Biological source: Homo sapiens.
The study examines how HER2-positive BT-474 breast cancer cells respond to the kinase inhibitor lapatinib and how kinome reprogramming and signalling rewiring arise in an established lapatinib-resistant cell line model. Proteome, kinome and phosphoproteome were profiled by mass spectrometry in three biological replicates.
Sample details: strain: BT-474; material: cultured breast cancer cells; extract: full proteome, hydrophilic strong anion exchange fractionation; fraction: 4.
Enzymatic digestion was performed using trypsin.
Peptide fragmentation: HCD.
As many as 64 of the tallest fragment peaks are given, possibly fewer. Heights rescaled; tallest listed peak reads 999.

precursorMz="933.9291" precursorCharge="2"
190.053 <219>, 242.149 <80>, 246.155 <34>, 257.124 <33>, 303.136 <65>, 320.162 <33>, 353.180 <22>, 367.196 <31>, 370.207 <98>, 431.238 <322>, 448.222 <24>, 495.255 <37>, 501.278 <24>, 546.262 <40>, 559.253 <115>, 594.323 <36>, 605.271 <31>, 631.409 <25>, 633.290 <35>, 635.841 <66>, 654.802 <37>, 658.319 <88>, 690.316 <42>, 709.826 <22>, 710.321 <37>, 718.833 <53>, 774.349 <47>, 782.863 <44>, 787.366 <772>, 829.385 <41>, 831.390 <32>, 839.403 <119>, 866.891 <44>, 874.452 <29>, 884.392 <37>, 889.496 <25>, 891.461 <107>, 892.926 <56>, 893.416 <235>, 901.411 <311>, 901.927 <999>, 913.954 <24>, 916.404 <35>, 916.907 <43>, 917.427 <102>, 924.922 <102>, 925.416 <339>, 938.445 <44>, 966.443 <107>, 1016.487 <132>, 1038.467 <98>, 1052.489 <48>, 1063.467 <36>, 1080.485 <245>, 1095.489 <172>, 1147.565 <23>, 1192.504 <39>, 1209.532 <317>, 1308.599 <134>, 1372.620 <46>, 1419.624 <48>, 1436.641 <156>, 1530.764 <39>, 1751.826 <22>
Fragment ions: b(1) (190.053) | int. LQ (242.149) | y(2) (246.155) | int. QQ (257.124) | b(2) (303.136) | b(3)-CH4SO (367.196) | int. LQQ (370.207) | y(4) (431.238) | b(4)-CH4SO (495.255) | y(5) (546.262) | b(4) (559.253) | b(5)-CH4SO (594.323) | y(12)^2 (605.271) | y(6) (633.290) | y(13)^2 (654.802) | b(5) (658.319) | y(7) (690.316) | y(14)-H2O^2 (709.826) | y(14)-NH3^2 (710.321) | y(14)^2 (718.833) | y(15)-NH3^2 (774.349) | y(15)^2 (782.863) | y(8) (787.366) | b(7) (829.385) | y(16)^2 (839.403) | y(9) (901.411) | parent-CH4SO^2 (901.927) | parent-H2O^2 (924.922) | parent-NH3^2 (925.416) | a(8) (938.445) | b(8) (966.443) | b(9)-CH4SO (1016.487) | y(10) (1038.467) | a(9) (1052.489) | b(9)-NH3 (1063.467) | b(9) (1080.485) | y(11) (1095.489) | y(12)-NH3 (1192.504) | y(12) (1209.532) | y(13) (1308.599) | b(13)-CH4SO (1372.620)
Plausible peptides:
1. (+42.01)-M(+15.99)LQQVNGHNPGSDGQAR (confidence 99%)
PTMs: acetylation on the N-terminus and oxidation on M1 | Calculated monoisotopic mass: 1865.8439 Da | Precursor mass error: -0.1 ppm | Bonds covered: 14 of 16 | Protein: Unconventional myosin-XIX (MYO19, Q96H55) | Protein positions: 1-17 | Protein's organism: Homo sapiens | Order not shown by the fragments: G14-Q15, A16-R17